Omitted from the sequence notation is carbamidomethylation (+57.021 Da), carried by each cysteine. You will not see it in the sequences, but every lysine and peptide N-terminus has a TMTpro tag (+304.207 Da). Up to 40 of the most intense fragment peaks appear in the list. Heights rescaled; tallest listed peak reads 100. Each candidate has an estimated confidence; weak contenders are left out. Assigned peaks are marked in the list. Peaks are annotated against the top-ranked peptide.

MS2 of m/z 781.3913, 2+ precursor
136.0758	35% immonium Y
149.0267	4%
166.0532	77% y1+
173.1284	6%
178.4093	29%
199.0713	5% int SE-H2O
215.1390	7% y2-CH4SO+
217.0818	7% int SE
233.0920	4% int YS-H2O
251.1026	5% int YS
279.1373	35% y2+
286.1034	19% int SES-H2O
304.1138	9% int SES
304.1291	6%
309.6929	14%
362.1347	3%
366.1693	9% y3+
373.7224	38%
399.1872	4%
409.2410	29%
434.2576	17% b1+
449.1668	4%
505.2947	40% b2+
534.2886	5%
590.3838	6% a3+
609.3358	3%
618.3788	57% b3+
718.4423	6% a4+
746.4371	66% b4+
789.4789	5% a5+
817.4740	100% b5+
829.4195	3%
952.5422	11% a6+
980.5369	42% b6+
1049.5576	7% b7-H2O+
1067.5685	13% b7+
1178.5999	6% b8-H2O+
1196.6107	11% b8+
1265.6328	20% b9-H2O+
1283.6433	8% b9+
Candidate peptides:
1) EAIQAYSESLM(+15.99), 0.99
Mods: oxidation on M11
Formula: C61[13C]7H109N13[15N]2O24S
Intensity explained: 81%
Backbone bonds with an ion: 10 of 10
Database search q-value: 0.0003
Observed mass: 1560.768 Da

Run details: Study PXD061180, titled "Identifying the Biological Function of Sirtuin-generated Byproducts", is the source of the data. This sample is of Homo sapiens origin. The digest was prepared with trypsin. Which instrument and fragmentation? Orbitrap Fusion Lumos and HCD.